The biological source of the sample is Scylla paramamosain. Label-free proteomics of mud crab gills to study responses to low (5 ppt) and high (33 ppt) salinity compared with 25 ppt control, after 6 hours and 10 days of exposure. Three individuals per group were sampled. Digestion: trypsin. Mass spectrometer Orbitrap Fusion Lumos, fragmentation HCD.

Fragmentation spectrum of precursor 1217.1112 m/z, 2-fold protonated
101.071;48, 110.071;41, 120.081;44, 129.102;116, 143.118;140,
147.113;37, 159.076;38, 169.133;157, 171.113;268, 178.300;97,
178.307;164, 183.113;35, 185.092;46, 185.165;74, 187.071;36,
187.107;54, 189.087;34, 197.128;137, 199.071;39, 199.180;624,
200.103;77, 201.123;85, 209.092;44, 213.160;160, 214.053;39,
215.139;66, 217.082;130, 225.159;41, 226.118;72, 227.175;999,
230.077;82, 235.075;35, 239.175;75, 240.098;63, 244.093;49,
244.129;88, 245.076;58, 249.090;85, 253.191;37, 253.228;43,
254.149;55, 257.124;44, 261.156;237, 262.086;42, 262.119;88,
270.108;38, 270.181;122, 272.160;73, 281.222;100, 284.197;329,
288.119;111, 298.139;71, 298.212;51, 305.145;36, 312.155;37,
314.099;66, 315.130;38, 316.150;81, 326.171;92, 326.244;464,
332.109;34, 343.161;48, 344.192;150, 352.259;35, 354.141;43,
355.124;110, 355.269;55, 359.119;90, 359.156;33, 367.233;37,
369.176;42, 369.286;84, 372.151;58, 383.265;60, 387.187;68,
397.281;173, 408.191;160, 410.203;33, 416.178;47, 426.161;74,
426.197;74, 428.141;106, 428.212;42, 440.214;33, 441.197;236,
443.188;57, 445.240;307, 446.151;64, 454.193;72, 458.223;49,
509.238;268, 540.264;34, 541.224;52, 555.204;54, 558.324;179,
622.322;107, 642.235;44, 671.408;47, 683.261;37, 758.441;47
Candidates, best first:
* LLVAVTDAQQDVNDESIITM[Oxidation]NK (0.80)
Precursor neutral mass: 2432.208 Da
Identified fragments:
101.071,imm Q
129.102,y1-H2O
147.113,y1
199.180,a2
227.175,b2
244.129,y2-NH3
254.149,internal AVT-H2O
261.156,y2
270.108,internal TDA-H2O
270.181,internal VAV
272.160,internal AVT
284.197,internal LVA
288.119,internal TDA
298.139,internal VTD-H2O
314.099,internal DES-H2O
315.130,internal DAQ
316.150,internal VTD
326.244,b3
332.109,internal DES
343.161,internal QDV
344.192,y3-CH4SO
359.119,internal NDE
369.286,a4
372.151,internal QQD
383.265,internal LVAV
387.187,internal AVTD
397.281,b4
408.191,y3
416.178,internal TDAQ
443.188,internal DAQQ
445.240,y4-CH4SO
446.151,internal NDES
509.238,y4
558.324,y5-CH4SO
622.322,y5
671.408,y6-CH4SO
758.441,y7-CH4SO